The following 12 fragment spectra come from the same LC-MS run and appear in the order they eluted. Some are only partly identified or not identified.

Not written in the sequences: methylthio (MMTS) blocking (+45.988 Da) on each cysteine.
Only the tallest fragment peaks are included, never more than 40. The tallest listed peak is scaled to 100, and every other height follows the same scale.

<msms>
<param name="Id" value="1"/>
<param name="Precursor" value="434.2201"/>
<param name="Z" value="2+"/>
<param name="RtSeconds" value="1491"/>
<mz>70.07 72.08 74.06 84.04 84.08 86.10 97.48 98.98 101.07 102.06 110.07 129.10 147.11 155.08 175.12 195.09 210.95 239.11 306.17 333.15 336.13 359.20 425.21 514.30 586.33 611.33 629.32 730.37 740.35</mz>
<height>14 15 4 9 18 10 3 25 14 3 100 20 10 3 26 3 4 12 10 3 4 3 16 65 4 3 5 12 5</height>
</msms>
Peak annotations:
175.12: y1 +R
514.30: y4 +PIE
629.32: y5 +D
730.37: y6 +T
239.11: b2 +HT
336.13: b3-H2O
425.21: prec-H2O^2
70.07: immonium P
74.06: immonium T
84.04: immonium E-H2O
86.10: immonium L/I
102.06: immonium E
110.07: immonium H
Best candidate: HTDPIER
How sure: 98%
Protein: DNA polymerase epsilon catalytic subunit A (POL2, P21951); Order taken from the database: P4-E6

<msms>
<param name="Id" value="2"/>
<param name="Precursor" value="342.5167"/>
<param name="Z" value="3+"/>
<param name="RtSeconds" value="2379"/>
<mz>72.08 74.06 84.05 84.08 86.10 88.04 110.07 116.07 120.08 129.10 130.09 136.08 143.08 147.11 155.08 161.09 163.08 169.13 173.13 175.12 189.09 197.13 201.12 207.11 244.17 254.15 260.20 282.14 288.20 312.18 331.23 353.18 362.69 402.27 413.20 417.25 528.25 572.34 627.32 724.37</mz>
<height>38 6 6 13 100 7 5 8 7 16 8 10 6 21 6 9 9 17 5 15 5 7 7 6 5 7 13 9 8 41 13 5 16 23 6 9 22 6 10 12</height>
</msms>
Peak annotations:
175.12: y1 +R
312.18: y2 +H
528.25: y4 +TD
627.32: y5 +V
724.37: y6 +P
362.69: y6^2
201.12: b2 +IS
173.13: a2
161.09: internal-ST-CO
169.13: internal-PV-CO
189.09: internal-ST
197.13: internal-PV
413.20: internal-PVTD
72.08: immonium V
74.06: immonium T
86.10: immonium L/I
88.04: immonium D
110.07: immonium H
Best candidate: ISTPVTDHR
How sure: 99%
Protein: Protein ORM2 (ORM2, Q06144); Order taken from the database: I1-S2, T6-D7

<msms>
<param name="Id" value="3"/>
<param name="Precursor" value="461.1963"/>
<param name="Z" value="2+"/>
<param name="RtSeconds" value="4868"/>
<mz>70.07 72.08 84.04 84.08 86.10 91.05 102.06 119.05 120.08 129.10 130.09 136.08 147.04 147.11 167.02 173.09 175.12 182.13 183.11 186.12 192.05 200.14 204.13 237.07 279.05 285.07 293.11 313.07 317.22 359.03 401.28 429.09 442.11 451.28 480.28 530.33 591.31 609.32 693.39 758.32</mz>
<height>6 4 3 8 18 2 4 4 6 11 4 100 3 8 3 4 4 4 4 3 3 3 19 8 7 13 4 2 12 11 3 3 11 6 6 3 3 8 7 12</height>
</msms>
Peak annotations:
147.11: y1 +K
204.13: y2 +G
317.22: y3 +L
480.28: y4 +Y
609.32: y5 +E
758.32: y6 +C
313.07: b2 +YC
442.11: b3 +E
129.10: y1-H2O
130.09: y1-NH3
186.12: y2-H2O
591.31: y5-H2O
285.07: a2
279.05: internal-CE
293.11: internal-EY
84.04: immonium E-H2O
84.08: immonium K-NH3
86.10: immonium L/I
102.06: immonium E
136.08: immonium Y
Best candidate: YCEYLGK
How sure: 99%
Protein: eIF-2-alpha kinase activator GCN1 (GCN1, P33892); Order taken from the database: none

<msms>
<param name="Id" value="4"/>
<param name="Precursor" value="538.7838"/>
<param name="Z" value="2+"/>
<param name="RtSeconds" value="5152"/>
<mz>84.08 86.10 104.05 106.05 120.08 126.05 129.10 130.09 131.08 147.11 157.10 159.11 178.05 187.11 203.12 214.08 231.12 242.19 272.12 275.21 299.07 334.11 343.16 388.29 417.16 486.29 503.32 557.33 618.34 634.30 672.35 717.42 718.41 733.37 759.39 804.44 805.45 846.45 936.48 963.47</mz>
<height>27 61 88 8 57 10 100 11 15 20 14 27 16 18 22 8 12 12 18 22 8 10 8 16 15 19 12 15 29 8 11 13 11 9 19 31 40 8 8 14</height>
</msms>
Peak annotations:
147.11: y1 +K
486.29: y4 +PIE
557.33: y5 +A
672.35: y6 +D
759.39: y7 +S
963.47: y9 +GF
129.10: y1-H2O
130.09: y1-NH3
84.08: immonium K-NH3
86.10: immonium L/I
120.08: immonium F
Best candidate: LGFSDAPIEK
How sure: 99%
Protein: Probable phospholipid-transporting ATPase DNF3 (DNF3, Q12674); Order taken from the database: G2-F3, P7-E9

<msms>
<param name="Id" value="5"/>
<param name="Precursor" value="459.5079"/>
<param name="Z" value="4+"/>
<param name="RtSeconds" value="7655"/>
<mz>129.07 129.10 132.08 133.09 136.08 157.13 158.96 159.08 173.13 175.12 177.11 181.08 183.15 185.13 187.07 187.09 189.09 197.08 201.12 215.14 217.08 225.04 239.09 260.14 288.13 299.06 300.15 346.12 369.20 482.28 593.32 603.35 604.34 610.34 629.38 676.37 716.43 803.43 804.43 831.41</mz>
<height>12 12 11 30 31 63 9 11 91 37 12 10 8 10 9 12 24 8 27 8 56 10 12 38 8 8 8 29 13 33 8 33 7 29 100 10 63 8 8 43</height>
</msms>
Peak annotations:
175.12: y1 +R
369.20: y3 +HG
482.28: y4 +I
610.34: y5 +Q
676.37: y11^2
185.13: b2 +AL
300.15: b3 +D
593.32: y5-NH3
604.34: b11-H2O^2
157.13: a2
Best candidate: ALDAIMRPFPIQIHGR
How sure: 90%
Protein: Ergosteryl-beta-glucosidase (EGH1, P40566); Order taken from the database: A1-L2, A4-I5, M6-I11, H14-G15

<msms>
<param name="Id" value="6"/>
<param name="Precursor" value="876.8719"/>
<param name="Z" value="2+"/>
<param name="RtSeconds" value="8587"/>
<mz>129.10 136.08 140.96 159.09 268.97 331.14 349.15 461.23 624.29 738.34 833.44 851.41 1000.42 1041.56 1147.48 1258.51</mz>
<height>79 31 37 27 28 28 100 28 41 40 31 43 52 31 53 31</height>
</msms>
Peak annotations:
461.23: y4
624.29: y5 +Y
738.34: y6 +N
851.41: y7 +I
1000.42: y8 +C
1147.48: y9 +F
349.15: b3 +NSF
129.10: y1-H2O
1258.51: y10-NH3
331.14: b3-H2O
136.08: immonium Y
Best candidate: NSFEQFCINYANEK
How sure: 90%
Order taken from the database: N1-F3, E4-Q5, A11-K14

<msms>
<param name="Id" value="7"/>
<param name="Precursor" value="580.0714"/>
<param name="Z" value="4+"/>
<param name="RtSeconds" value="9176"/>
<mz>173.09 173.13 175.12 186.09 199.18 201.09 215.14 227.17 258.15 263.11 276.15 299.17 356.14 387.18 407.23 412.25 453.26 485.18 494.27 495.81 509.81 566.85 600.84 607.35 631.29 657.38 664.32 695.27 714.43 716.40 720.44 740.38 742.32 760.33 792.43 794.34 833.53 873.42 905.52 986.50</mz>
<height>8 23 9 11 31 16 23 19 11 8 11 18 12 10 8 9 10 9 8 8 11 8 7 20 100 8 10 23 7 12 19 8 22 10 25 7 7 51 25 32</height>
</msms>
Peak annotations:
276.15: y2 +EK
631.29: y5 +PEE
760.33: y6 +E
873.42: y7 +I
986.50: y8 +I
740.38: y12^2
201.09: b2 +EA
258.15: y2-H2O
387.18: y3-H2O
742.32: y6-H2O
600.84: b11-H2O^2
657.38: b12-H2O^2
173.09: a2
186.09: internal-GQ
199.18: internal-LL-CO
227.17: internal-LL
299.17: internal-LGQ
356.14: internal-EPE
412.25: internal-LLGQ
485.18: internal-EPEE
494.27: internal-LKDH
Best candidate: EALLGQLLKDHLIIEPEEEK
How sure: 90%
Protein: Actin-like protein ARP9 (ARP9, Q05123); Order taken from the database: E1-A2, L3-L8, K9-L12, P16-E18, E19-K20

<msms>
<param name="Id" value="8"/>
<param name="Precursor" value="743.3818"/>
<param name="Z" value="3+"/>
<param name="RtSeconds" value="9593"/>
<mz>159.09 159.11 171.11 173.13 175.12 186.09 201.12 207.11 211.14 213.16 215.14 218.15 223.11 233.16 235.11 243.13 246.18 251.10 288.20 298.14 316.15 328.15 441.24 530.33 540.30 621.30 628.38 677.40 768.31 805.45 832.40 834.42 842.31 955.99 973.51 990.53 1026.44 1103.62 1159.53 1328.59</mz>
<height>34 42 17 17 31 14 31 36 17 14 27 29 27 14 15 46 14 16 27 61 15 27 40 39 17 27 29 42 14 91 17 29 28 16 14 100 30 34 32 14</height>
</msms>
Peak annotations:
246.18: y2 +VK
173.13: y3^2 +V
530.33: y5 +GQ
677.40: y6 +F
805.45: y8 +GA
990.53: y10 +GQ
1103.62: y11 +L
235.11: b2 +YA
842.31: b7
1026.44: b9 +IA
973.51: y10-NH3
207.11: a2
Best candidate: YASDFEEIAVLGQGAFGQVVK
How sure: 99%
Protein: eIF-2-alpha kinase GCN2 (GCN2, P15442); Order taken from the database: Y1-A2, S3-E7, I8-A9, G12-Q13, G14-A15, G17-Q18, V20-K21

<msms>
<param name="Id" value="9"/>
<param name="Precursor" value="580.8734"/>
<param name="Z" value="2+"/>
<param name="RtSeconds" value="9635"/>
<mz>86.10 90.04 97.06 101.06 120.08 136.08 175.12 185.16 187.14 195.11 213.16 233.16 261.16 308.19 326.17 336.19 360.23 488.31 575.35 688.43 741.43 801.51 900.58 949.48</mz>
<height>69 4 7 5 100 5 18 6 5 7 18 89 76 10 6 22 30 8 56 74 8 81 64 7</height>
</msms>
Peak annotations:
900.58: y8
261.16: b2 +LF
233.16: a2
86.10: immonium L/I
120.08: immonium F
Best candidate: LFKLSLQLAK
How sure: 60%

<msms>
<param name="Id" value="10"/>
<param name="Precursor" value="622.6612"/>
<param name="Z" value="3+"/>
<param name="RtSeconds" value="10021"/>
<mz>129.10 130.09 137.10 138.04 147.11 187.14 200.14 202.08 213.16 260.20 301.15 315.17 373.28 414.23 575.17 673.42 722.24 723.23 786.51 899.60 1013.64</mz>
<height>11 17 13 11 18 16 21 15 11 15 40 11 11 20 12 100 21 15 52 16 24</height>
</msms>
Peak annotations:
147.11: y1 +K
260.20: y2 +I
373.28: y3 +L
187.14: y3^2
673.42: y6 +SNV
786.51: y7 +L
899.60: y8 +L
1013.64: y9 +N
129.10: y1-H2O
130.09: y1-NH3
575.17: b5-H2O
722.24: b6-H2O
723.23: b6-NH3
202.08: internal-SN
213.16: internal-VL
301.15: internal-SNV
315.17: internal-LSN
414.23: internal-LSNV
Best candidate: EDSM(ox)NFINLLSNVLIK
How sure: 90%
Protein: Nucleoporin NUP170 (NUP170, P38181); Order taken from the database: E1-I7, S11-V13

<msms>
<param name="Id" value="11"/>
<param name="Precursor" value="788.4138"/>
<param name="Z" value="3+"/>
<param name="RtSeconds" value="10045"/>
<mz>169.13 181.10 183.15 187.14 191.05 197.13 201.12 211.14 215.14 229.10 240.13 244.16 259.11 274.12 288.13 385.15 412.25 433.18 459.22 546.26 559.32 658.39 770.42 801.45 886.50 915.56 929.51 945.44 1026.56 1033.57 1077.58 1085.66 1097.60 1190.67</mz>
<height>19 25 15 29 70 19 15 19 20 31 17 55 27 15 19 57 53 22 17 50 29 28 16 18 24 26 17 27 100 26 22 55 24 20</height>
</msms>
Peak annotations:
244.16: y2 +PK
412.25: y4 +PA
559.32: y5 +F
658.39: y6 +V
886.50: y8 +DI
1033.57: y9 +F
274.12: b4^2
Best candidate: RQDM(ox)INGIVTWFDIVFPAPK
How sure: 90%
Protein: Protein arginine N-methyltransferase 1 (HMT1, P38074); Order taken from the database: R1-M4, I5-W11, D13-I14, P17-A18, P19-K20

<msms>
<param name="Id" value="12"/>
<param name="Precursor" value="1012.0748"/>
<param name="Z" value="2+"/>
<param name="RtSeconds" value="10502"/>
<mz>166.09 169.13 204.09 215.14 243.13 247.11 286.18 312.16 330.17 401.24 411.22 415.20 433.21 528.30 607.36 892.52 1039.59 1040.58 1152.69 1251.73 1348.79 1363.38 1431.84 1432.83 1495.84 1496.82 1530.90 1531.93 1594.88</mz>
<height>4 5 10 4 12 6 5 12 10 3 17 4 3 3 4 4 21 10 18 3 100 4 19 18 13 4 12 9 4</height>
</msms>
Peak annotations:
607.36: y5
892.52: y8 +TAL
1039.59: y9 +F
1152.69: y10 +I
1251.73: y11 +V
1348.79: y12 +P
1495.84: y13 +M(ox)
1594.88: y14 +V
243.13: b2 +LE
330.17: b3 +S
528.30: b5 +VV
1530.90: y14-CH4SO
312.16: b3-H2O
411.22: b4-H2O
215.14: a2
247.11: internal-VM(ox)
286.18: internal-SVV
433.21: internal-SVVM(ox)
Best candidate: LESVVM(ox)PVIFTALALFTR
How sure: 90%
Protein: Dolichyl-phosphate-mannose--protein mannosyltransferase 2 (PMT2, P31382); Order taken from the database: L1-E2, T11-L13, A14-R18

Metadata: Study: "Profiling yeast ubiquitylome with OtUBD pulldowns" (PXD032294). Sample organism: Saccharomyces cerevisiae. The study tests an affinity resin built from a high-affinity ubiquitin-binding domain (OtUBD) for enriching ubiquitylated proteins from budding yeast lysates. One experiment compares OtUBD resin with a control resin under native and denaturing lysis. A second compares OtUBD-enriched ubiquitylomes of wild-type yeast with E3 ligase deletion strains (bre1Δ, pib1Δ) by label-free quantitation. Digestion of the proteins employed trypsin. MS/MS acquired on Q Exactive.